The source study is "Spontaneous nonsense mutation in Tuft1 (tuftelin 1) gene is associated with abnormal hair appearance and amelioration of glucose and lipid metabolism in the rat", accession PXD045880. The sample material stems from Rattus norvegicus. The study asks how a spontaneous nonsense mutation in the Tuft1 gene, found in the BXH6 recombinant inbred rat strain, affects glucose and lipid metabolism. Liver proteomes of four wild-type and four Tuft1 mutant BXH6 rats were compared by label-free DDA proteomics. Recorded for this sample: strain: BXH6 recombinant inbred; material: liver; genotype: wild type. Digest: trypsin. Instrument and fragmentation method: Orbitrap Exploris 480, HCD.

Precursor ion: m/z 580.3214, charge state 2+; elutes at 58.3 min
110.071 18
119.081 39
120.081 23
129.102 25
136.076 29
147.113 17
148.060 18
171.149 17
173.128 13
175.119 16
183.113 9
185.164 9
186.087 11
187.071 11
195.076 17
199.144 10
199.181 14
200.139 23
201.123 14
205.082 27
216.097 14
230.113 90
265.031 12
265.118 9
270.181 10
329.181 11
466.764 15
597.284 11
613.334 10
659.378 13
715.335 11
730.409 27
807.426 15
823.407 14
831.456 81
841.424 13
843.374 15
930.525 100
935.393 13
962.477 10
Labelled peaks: 175.12 y1 | 230.11 b2 | 329.18 b3 | 659.38 y5 | 730.41 y6 | 831.46 y7 | 930.53 y8
Best hit: TQVTAEELLR
ID confidence: confident
Not ruled out: none
Elemental formula: C49H86N14O18 | Theoretical neutral mass: 1158.6245 Da | Error: +3.3 ppm | Matched intensity: 40% | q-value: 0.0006 | Organism: Rattus norvegicus | Residues whose order the peaks leave open: T1-Q2, E6-L9